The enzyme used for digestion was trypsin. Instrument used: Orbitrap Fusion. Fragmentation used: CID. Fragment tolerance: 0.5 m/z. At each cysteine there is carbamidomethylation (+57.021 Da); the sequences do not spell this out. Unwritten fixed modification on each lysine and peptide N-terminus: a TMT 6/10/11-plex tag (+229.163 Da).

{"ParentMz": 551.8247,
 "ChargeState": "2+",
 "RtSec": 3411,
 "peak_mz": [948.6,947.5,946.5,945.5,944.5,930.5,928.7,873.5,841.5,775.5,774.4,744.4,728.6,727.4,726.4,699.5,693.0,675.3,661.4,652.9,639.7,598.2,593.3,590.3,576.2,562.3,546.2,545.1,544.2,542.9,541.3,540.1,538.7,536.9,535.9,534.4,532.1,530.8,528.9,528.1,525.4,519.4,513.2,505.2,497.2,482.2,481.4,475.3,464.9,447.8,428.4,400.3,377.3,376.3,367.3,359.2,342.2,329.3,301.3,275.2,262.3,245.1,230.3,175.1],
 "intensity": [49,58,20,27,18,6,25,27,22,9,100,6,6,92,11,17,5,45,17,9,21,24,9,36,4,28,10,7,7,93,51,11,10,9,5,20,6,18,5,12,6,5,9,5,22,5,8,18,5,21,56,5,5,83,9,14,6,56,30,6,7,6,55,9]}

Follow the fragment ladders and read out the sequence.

With a charge of 2+, the precursor at m/z 551.8247 amounts to 1101.635 Da as a neutral molecule.

Take water plus a proton (19.018) as the start and read the y series from the C-terminus:
y1 175.1: +156.1 = R
y2 262.3: +87.2 = S
y3 376.3: +114.0 = N
y4 505.2: +128.9 = E
y5 562.3: +57.1 = G
y6 675.3: +113.0 = L/I
y7 774.4: +99.1 = V
Whole peptide (MH+) minus the last y ion: 328.2 = V with the terminal +229.16

b ions read from the N-terminal end; the starting point is a proton (1.007):
b1 329.3: +328.3 = V with the terminal +229.16
b2 428.4: +99.1 = V
b3 541.3: +112.9 = L/I
b4 598.2: +56.9 = G
b5 727.4: +129.2 = E
b6 841.5: +114.1 = N
b7 928.7: +87.2 = S
Last b ion to whole peptide (MH+, less water): 155.9 = R

So the match is VVIGENSR, and its mass works out to 1101.635 Da. Telling L from I takes more than these masses.

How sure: near certain, 99%
Marked peaks: 774.4 = y7 | 542.9 = prec-18^2+ | 727.4 = b5 | 376.3 = y3 | 329.3 = b1 | 428.4 = b2 | 541.3 = b3 | 675.3 = y6 | 301.3 = a1 | 562.3 = y5 | 928.7 = b7 | 598.2 = b4 | 841.5 = b6 | 359.2 = y3-17 | 513.2 = a3 | 175.1 = y1 | 775.5 = y7 M+1 | 545.1 = y5-17 | 544.2 = y5-18 | 262.3 = y2 | 245.1 = y2-17 | 400.3 = a2 | 377.3 = y3 M+1 | 505.2 = y4